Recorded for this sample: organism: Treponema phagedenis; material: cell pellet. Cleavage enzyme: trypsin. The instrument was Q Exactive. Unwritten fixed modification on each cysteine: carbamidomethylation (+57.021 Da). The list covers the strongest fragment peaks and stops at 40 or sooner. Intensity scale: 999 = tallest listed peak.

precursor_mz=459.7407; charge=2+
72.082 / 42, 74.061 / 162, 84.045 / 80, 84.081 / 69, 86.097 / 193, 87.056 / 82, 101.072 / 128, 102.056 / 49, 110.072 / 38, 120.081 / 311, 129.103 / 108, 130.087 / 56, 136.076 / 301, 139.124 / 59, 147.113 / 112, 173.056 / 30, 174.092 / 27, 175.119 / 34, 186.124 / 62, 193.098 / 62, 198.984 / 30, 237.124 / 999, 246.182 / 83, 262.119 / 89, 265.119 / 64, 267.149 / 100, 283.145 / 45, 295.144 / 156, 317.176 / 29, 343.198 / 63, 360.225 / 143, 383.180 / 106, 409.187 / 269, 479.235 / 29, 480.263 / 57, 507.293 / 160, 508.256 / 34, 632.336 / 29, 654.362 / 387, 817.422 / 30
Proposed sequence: TYFFNVK - almost certain
Modifications: none
Calculated mass: 917.4647 Da
Precursor error: +2.3 ppm
Intensity explained: 78%
Cleavages seen: 6 of 6
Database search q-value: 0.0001
Observed mass: 917.467 Da
Order not fixed by the main ion series: none
Annotated peaks:
72.082	imm. V
74.061	a1+
84.081	imm. K-NH3
87.056	imm. N
120.081	imm. F
129.103	y1-H2O+
130.087	y1-NH3+
136.076	imm. Y
147.113	y1+
237.124	a2+
246.182	y2+
262.119	int(FN)
265.119	b2+
267.149	int(FF-CO)
295.144	int(FF)
343.198	y3-NH3+
360.225	y3+
409.187	int(FFN)
507.293	y4+
508.256	int(FFNV)
654.362	y5+
817.422	y6+